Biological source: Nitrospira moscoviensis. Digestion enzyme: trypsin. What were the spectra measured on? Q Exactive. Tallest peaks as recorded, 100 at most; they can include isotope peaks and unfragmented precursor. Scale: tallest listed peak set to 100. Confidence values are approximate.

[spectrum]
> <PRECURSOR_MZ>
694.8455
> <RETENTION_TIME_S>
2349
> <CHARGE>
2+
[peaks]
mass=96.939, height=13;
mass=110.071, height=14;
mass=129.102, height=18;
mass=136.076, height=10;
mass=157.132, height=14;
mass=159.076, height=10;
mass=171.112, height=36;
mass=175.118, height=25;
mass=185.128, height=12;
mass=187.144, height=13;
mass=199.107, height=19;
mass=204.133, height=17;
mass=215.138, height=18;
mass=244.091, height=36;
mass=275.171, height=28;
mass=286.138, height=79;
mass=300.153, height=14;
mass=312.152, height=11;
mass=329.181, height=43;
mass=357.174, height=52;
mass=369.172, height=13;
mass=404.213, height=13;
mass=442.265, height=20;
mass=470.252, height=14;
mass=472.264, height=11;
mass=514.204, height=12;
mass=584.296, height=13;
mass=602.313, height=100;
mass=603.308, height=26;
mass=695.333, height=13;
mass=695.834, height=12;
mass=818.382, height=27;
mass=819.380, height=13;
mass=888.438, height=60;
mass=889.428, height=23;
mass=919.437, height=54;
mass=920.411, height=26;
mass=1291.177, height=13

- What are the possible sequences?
  LGN(deam)ALTTDPTEAGK 99%

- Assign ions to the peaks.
  602.313: y6
286.138: b3
919.437: y9
357.174: b4
329.181: a4
171.112: b2
244.091: int(GN(deam)A)
275.171: y3
818.382: y8
442.265: a5
199.107: int(PT)
129.102: y1-H2O
215.138: int(LT)
204.133: y2
157.132: int(AL-CO)
470.252: b5
300.153: int(N(deam)AL)
819.380: y8 M+1
404.213: y4
187.144: int(LT-CO)
584.296: y6-H2O
185.128: int(AL)

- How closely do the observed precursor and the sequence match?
  The m/z should be 694.8488 in theory, so the error is -4.8 ppm.

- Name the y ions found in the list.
  y2, y3, y4, y6, y8 and y9.